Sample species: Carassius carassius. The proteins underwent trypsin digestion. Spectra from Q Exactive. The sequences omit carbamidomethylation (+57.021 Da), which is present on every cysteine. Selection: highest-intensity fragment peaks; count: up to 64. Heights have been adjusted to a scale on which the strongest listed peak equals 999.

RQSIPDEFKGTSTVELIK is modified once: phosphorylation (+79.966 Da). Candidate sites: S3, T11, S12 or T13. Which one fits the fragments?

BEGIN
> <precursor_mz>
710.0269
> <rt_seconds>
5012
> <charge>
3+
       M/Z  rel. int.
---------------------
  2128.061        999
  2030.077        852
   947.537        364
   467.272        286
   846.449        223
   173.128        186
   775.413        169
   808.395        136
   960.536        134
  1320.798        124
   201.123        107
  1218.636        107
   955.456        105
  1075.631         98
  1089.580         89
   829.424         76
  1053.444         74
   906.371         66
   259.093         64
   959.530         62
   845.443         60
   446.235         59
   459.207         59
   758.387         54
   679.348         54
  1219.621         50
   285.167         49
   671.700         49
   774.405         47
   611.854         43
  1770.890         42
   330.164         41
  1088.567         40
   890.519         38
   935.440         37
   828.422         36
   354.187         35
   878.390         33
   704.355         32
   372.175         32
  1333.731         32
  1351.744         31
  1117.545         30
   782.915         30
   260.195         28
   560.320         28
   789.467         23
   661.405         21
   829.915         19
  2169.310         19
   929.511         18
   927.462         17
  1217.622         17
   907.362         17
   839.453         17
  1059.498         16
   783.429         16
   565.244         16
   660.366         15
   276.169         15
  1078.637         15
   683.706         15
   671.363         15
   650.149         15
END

RQS[Phospho]IPDEFKGTSTVELIK, modified at S3. y9 at 947.537, b8 at 1053.444 and y10 at 1075.631 will fit S3 but will not fit T11. It is S3, and not S12, that fits y9 at 947.537, b8 at 1053.444 and y10 at 1075.631. Placement on S3 fits y9 at 947.537, b8 at 1053.444 and y10 at 1075.631; placement on T13 does not.

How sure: 99%
Fragment ions: 260.195 = y2; 285.167 = b2; 354.187 = b3-H3PO4; 467.272 = b4-H3PO4; 565.244 = b4; 611.854 = y11²⁺; 679.348 = b6-H3PO4; 704.355 = precursor-NH3³⁺; 789.467 = y7; 808.395 = b7-H3PO4; 878.390 = b15²⁺; 890.519 = y8; 906.371 = b7; 947.537 = y9; 955.456 = b8-H3PO4; 1053.444 = b8; 1075.631 = y10; 1333.731 = y12-H2O; 1351.744 = y12; 1770.890 = b16-H3PO4; 2128.061 = precursor
Apparently also in the isolation window: SIEELANTLNNAK (2+, m/z 708.87): 201.123 = b2; 330.164 = b3; 446.235 = y4; 459.207 = b4; 660.366 = y6; 774.405 = y7; 845.443 = y8